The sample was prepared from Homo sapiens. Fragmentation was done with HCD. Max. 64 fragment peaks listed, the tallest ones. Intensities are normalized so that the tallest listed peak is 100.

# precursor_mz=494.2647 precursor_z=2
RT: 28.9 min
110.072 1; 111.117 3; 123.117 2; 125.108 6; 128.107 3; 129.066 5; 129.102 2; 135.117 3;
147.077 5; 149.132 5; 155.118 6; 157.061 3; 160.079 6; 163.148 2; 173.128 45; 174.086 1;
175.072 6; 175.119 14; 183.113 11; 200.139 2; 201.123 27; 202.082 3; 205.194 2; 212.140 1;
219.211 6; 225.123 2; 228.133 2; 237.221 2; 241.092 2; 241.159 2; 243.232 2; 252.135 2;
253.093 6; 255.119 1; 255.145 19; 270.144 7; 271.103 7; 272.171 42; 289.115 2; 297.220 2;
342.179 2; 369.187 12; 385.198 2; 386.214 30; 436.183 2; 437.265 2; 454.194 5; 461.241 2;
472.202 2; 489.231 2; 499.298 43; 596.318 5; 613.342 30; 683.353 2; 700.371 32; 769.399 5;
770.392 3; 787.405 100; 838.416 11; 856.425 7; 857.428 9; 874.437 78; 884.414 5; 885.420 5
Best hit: ISSSNLNPR
Probability: 0.99
Runners-up: none
Mods: none
Measured neutral mass: 986.515 Da
Order taken from the database: none
Assignments: 147.08 int(SS-CO); 157.06 int(SS-H2O); 173.13 a2; 174.09 int(SN-CO); 175.07 int(SS); 175.12 y1; 183.11 b2-H2O; 200.14 int(NL-CO); 201.12 b2; 202.08 int(SN); 228.13 int(NL); 255.15 y2-NH3; 270.14 b3-H2O; 271.10 int(SSN-H2O); 272.17 y2; 289.12 int(SSN); 342.18 y6-NH3 2+; 369.19 y3-NH3; 385.20 y7-H2O 2+; 386.21 y3; 472.20 b5-NH3; 489.23 b5; 499.30 y4; 596.32 y5-NH3; 613.34 y5; 683.35 y6-NH3; 700.37 y6; 769.40 y7-H2O; 787.41 y7; 856.43 y8-H2O; 874.44 y8